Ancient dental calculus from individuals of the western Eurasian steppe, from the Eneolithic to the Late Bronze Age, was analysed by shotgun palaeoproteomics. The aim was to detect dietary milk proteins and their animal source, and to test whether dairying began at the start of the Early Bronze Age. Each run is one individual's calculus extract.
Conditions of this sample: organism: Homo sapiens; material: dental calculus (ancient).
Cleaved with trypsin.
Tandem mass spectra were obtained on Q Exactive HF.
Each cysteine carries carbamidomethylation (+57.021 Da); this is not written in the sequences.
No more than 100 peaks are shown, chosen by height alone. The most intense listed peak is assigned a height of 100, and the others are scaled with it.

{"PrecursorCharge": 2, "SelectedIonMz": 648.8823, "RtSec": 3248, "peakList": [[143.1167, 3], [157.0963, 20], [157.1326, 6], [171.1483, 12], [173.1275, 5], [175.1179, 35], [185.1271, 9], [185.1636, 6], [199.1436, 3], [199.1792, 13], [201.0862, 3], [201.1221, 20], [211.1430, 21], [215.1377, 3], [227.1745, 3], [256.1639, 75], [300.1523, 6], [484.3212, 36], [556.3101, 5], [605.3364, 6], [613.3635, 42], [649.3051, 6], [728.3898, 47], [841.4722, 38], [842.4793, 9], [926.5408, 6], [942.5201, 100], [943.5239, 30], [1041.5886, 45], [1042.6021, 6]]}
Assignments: 157.0963: b2; 171.1483: VV-CO internal; 173.1275: VT-CO internal; 175.1179: y1; 199.1436: VV internal; 201.1221: VT internal; 215.1377: TL internal; 256.1639: b3; 484.3212: y4; 613.3635: y5; 728.3898: y6; 841.4722: y7; 842.4793: y7 13C; 942.5201: y8; 943.5239: y8 13C; 1041.5886: y9
Matches: {"GVVVTLDEPVIR": "near certain, 99%"}
Formula: C58H101N15O18
Error: +4.0 ppm
Explained intensity: 84%
Backbone bonds with an ion: 8 of 11
Observed mass: 1295.750 Da